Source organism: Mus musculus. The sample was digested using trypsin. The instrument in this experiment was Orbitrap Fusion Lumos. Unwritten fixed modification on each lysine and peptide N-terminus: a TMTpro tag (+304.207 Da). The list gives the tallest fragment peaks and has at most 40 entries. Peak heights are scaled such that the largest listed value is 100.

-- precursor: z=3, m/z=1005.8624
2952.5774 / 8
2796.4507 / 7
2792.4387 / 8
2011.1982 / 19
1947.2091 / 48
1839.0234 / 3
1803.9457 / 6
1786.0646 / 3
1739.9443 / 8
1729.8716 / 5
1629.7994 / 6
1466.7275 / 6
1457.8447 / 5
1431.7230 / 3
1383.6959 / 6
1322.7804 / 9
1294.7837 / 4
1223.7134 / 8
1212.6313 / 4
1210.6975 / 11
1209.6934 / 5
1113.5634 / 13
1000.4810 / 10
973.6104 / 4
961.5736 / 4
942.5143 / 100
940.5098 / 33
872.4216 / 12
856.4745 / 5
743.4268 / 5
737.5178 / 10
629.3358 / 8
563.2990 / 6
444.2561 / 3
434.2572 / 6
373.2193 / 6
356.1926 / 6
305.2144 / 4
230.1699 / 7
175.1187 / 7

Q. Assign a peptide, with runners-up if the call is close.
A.
* EEVKEVYM[Oxidation]GNVIQGGEGQAPTR: 0.99

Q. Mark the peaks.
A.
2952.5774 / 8 unknown
2796.4507 / 7 unknown
2792.4387 / 8 unknown
2011.1982 / 19 unknown
1947.2091 / 48 unknown
1839.0234 / 3 b11-CH4SO
1803.9457 / 6 b10
1786.0646 / 3 unknown
1739.9443 / 8 b10-CH4SO
1729.8716 / 5 unknown
1629.7994 / 6 y16-CH4SO
1466.7275 / 6 y15-CH4SO
1457.8447 / 5 unknown
1431.7230 / 3 unknown
1383.6959 / 6 y14
1322.7804 / 9 b6
1294.7837 / 4 a6
1223.7134 / 8 b5
1212.6313 / 4 y12
1210.6975 / 11 unknown
1209.6934 / 5 unknown
1113.5634 / 13 y11
1000.4810 / 10 y10
973.6104 / 4 unknown
961.5736 / 4 unknown
942.5143 / 100 unknown
940.5098 / 33 unknown
872.4216 / 12 y9
856.4745 / 5 unknown
743.4268 / 5 b7++
737.5178 / 10 unknown
629.3358 / 8 y6
563.2990 / 6 b2
444.2561 / 3 y4
434.2572 / 6 b1
373.2193 / 6 y3
356.1926 / 6 y3-NH3
305.2144 / 4 whole tag
230.1699 / 7 unknown
175.1187 / 7 y1

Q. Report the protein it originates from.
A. Acetyl-CoA acetyltransferase, mitochondrial (Acat1, Q8QZT1), residues 81 to 102.